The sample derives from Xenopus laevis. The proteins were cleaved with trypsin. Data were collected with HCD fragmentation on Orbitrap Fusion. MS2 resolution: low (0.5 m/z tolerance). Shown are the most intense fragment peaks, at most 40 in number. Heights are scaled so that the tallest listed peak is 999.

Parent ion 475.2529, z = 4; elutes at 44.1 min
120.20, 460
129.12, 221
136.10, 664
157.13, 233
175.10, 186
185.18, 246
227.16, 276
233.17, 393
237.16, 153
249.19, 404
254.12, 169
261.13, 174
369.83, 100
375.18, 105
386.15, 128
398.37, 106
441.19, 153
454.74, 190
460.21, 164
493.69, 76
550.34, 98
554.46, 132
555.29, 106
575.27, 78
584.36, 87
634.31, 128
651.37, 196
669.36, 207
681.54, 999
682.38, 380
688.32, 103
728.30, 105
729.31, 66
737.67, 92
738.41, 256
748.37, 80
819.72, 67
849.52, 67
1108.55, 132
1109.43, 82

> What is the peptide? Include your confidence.
FLYLPRPPADSSLHER
Est. probability: 0.99
Close rivals: none close

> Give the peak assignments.
immonium F	120.20
immonium Y	136.10
y_1-H2O	157.13
y_1	175.10
a_2	233.17
b_2	261.13
y_3	441.19
y_12+++	454.74
y_4 or y_10++	554.46
b_15+++	575.27
y_15+++	584.36
b_5	634.31
y_12++	681.54
y_6	728.30
y_14++	819.72
y_10	1108.55
y_10 M+1	1109.43

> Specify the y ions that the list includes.
y1, y3, y6, y10, y12, y14 and y15.

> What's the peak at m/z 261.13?
The identity of the m/z 261.13 peak is b_2: the first 2 residues (FL), charge 1+.

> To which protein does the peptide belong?
Solute carrier family 12 member 9 (slc12a9, Q0VGW6), residues 855 to 870 (other genes whose proteins hold it: 2).